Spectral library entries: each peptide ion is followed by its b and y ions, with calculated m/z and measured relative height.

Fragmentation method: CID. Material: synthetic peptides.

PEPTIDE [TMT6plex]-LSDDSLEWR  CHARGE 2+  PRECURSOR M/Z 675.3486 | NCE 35
343.254|9% = b1
361.198|73% = y2
430.286|4% = b2
490.241|2% = y3
545.313|43% = b3
603.325|2% = y4
660.340|65% = b4
690.357|63% = y5
747.372|9% = b5
805.384|36% = y6
860.456|17% = b6
920.411|3% = y7
989.499|100% = b7
1007.443|17% = y8
1175.578|8% = b8

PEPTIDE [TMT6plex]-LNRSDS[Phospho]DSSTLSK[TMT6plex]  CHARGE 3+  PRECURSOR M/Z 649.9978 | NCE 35
307.203|8% = b3 2+
339.223|1% = y4 2+
343.254|4% = b1
350.719|7% = b4 2+
376.276|33% = y1
408.232|100% = b5 2+
426.255|1% = y6 2+
457.297|6% = b2
463.308|84% = y2
491.731|13% = b6 2+
549.245|57% = b7 2+
567.268|6% = y8 2+
576.392|45% = y3
592.761|28% = b8 2+
613.398|10% = b3
636.277|15% = b9 2+
677.440|55% = y4
686.801|10% = b10 2+
700.430|3% = b4
743.343|20% = b11 2+
746.348|10% = y11 2+
764.472|34% = y5
786.859|8% = b12 2+
803.370|4% = y12 2+
815.457|17% = b5
851.504|85% = y6
966.531|22% = y7
982.456|1% = b6
1097.483|2% = b7
1133.529|9% = y8
1335.588|2% = y10

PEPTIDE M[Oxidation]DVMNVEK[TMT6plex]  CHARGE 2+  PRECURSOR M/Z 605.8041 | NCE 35
263.070|11% = b2
362.138|36% = b3
376.276|39% = y1
425.239|1% = y5 2+
474.773|4% = y6 2+
493.179|14% = b4
505.318|100% = y2
532.286|2% = y7 2+
706.290|40% = b6
718.430|37% = y4
835.332|9% = b7
849.470|44% = y5
948.539|6% = y6

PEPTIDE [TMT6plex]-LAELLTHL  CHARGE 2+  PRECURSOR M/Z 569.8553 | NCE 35
269.161|32% = y2
343.254|7% = b1
370.208|17% = y3
398.732|6% = y7 2+
414.291|3% = b2
483.293|6% = y4
504.308|69% = b7 2+
543.334|17% = b3
596.377|8% = y5
656.418|23% = b4
725.419|1% = y6
769.502|57% = b5
796.456|4% = y7
870.550|100% = b6
1007.609|1% = b7

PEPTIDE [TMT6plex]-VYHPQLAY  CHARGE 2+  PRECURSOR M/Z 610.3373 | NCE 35
427.740|46% = b5 2+
484.282|67% = b6 2+
492.302|3% = b2
519.800|100% = b7 2+
591.314|20% = y5
629.361|40% = b3
854.472|3% = b5

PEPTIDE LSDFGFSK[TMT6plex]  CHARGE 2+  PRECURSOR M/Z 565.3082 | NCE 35
201.123|2% = b2
316.150|10% = b3
376.276|41% = y1
407.737|3% = y5 2+
463.308|100% = y2
465.250|25% = y6 2+
508.766|1% = y7 2+
520.240|14% = b5
610.376|28% = y3
667.398|57% = y4
754.341|5% = b7
814.466|7% = y5
929.493|2% = y6

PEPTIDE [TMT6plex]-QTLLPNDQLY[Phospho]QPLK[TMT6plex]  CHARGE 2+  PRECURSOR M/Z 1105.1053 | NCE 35
358.229|9% = b1
376.276|35% = y1
459.276|18% = b2
489.360|6% = y2
572.361|43% = b3
586.413|36% = y3
657.339|7% = y8 2+
685.445|94% = b4
714.471|9% = y4
762.887|2% = y10 2+
782.497|5% = b5
819.429|5% = y11 2+
896.540|9% = b6
926.495|4% = y13 2+
957.501|13% = y5
1011.567|64% = b7
1070.585|14% = y6
1139.626|6% = b8
1198.643|5% = y7
1252.710|10% = b9
1313.670|9% = y8
1427.713|14% = y9
1495.740|9% = b10
1524.766|100% = y10
1623.798|19% = b11
1637.850|15% = y11
1720.851|2% = b12
1750.934|5% = y12
1833.935|16% = b13
1851.982|6% = y13

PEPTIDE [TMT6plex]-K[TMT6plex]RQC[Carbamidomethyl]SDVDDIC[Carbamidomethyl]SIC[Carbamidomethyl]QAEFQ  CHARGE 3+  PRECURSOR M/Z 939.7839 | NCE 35
294.145|4% = y2
423.187|1% = y3
494.225|1% = y4
559.829|2% = b5 2+
587.428|4% = b1
617.342|17% = b6 2+
622.283|2% = y5
666.877|6% = b7 2+
724.390|43% = b8 2+
743.529|4% = b2
782.314|76% = y6
838.446|28% = b10 2+
871.588|2% = b3
895.398|5% = y7
918.461|13% = b11 2+
961.977|17% = b12 2+
982.430|2% = y8
1018.519|43% = b13 2+
1031.618|2% = b4
1098.534|11% = b14 2+
1142.460|3% = y9
1162.563|40% = b15 2+
1198.082|42% = b16 2+
1233.677|4% = b6
1255.545|5% = y10
1262.603|100% = b17 2+
1332.746|2% = b7
1336.138|37% = b18 2+
1370.572|1% = y11
1447.773|3% = b8
1562.800|3% = b9

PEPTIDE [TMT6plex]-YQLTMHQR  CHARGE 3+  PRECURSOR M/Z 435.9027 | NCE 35
175.119|33% = y1
220.622|48% = y3 2+
286.142|32% = y4 2+
303.178|36% = y2
336.666|39% = y5 2+
393.234|20% = b1
440.236|19% = y3
457.237|2% = y7 2+
502.265|19% = b6 2+
521.292|84% = b2
566.295|43% = b7 2+
571.277|100% = y4
634.376|62% = b3
672.325|44% = y5
735.424|38% = b4
785.409|4% = y6
866.464|11% = b5

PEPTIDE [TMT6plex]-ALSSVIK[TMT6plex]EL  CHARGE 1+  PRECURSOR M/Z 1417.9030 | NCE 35
414.291|1% = b2
501.323|4% = b3
588.355|8% = b4
618.402|14% = y3
687.424|19% = b5
731.486|15% = y4
800.508|25% = b6
830.555|5% = y5
917.587|8% = y6
1004.619|13% = y7
1117.703|15% = y8
1157.766|72% = b7
1286.808|100% = b8

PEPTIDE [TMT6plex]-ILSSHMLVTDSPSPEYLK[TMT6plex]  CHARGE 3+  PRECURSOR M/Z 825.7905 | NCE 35
343.254|28% = b1
376.276|82% = y1
384.234|26% = b5 2+
391.237|1% = y4 2+
439.763|16% = y5 2+
449.755|48% = b6 2+
456.338|2% = b2
483.279|4% = y6 2+
489.360|34% = y2
506.297|76% = b7 2+
531.805|17% = y7 2+
543.370|5% = b3
555.831|73% = b8 2+
575.321|10% = y8 2+
606.355|31% = b9 2+
630.402|12% = b4
632.835|4% = y9 2+
652.423|36% = y3
663.868|46% = b10 2+
683.359|6% = y10 2+
707.384|63% = b11 2+
732.893|16% = y11 2+
755.910|10% = b12 2+
767.461|17% = b5
781.466|23% = y4
789.435|17% = y12 2+
799.427|83% = b13 2+
847.953|4% = b14 2+
854.955|1% = y13 2+
878.518|66% = y5
898.502|10% = b6
912.474|30% = b15 2+
923.485|2% = y14 2+
965.551|16% = y6
967.001|10% = y15 2+
994.006|17% = b16 2+
1010.517|2% = y16 2+
1011.586|12% = b7
1050.548|22% = b17 2+
1062.603|100% = y7
1110.654|14% = b8
1149.635|35% = y8
1211.702|5% = b9
1264.662|14% = y9
1326.729|6% = b10
1365.710|24% = y10
1413.761|12% = b11
1464.778|4% = y11
1577.862|1% = y12
1597.846|2% = b13

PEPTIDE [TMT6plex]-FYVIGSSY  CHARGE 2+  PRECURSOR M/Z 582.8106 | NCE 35
182.081|17% = y1
269.113|50% = y2
356.145|11% = y3
377.239|17% = b1
413.167|39% = y4
526.251|97% = y5
540.302|14% = b2
625.319|6% = y6
639.370|83% = b3
752.454|89% = b4
788.383|6% = y7
809.476|33% = b5
896.508|100% = b6
983.540|56% = b7

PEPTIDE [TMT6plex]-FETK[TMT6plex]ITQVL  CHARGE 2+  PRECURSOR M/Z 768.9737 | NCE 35
359.229|2% = y3
377.239|2% = b1
482.797|3% = b4 2+
506.281|3% = b2
539.339|9% = b5 2+
580.858|4% = y8 2+
589.863|24% = b6 2+
607.329|1% = b3
653.892|40% = b7 2+
703.426|100% = b8 2+
930.619|1% = y6
964.587|1% = b4
1031.666|1% = y7
1077.671|3% = b5
1160.709|3% = y8
1178.719|6% = b6

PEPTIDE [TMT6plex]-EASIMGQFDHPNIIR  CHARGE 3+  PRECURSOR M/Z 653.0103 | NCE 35
288.203|4% = y2
306.695|3% = y5 2+
359.213|3% = b1
375.224|14% = y6 2+
401.287|2% = y3
430.250|3% = b2
432.738|3% = y7 2+
506.272|9% = y8 2+
515.330|7% = y4
517.282|10% = b3
570.301|6% = y9 2+
598.812|14% = y10 2+
612.383|100% = y5
630.366|43% = b4
664.332|10% = y11 2+
673.324|26% = b10 2+
720.874|5% = y12 2+
721.850|10% = b11 2+
749.442|30% = y6
761.406|23% = b5
764.390|5% = y13 2+
778.872|12% = b12 2+
799.909|7% = y14 2+
818.428|16% = b6
835.414|20% = b13 2+
864.469|21% = y7
891.956|37% = b14 2+
946.487|15% = b7
1011.537|10% = y8
1093.555|4% = b8
1139.596|1% = y9
1196.617|3% = y10
1208.582|21% = b9